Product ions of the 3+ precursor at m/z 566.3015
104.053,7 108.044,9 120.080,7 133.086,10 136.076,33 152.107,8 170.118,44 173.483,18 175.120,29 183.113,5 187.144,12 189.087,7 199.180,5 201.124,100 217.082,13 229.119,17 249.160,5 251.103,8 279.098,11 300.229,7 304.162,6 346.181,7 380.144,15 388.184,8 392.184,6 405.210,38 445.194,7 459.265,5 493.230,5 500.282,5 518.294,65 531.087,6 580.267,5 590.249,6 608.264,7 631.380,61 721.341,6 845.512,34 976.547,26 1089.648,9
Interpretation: DLTDYLMK[+86.0368]ILTER
P(correct): 0.90
Close rivals: nothing close
Elemental formula: C75H125N17O25S
Mass error: +4.3 ppm
Cleavages seen: 10 of 12
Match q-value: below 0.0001
Residues whose order the peaks leave open: D1-L2, T3-D4
Fragment matches: Imm-M at 104.05, Imm-Y at 136.08, y1 at 175.12, internal-TD-CO at 189.09, a2 at 201.12, internal-TD at 217.08, b2 at 229.12, internal-DY-CO at 251.10, internal-DY at 279.10, y2 at 304.16, internal-MK[+86.0368] at 346.18, internal-TDY at 380.14, y3-NH3 at 388.18, internal-DYL at 392.18, y3 at 405.21, b4 at 445.19, internal-LMK[+86.0368] at 459.27, internal-LTDY at 493.23, y4-H2O at 500.28, y4 at 518.29, a5 at 580.27, b5-H2O at 590.25, b5 at 608.26, y5 at 631.38, b6 at 721.34, y6 at 845.51, y7 at 976.55

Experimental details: This one is from Mus musculus. The proteins were cleaved with trypsin. Setup: Q Exactive Plus, HCD.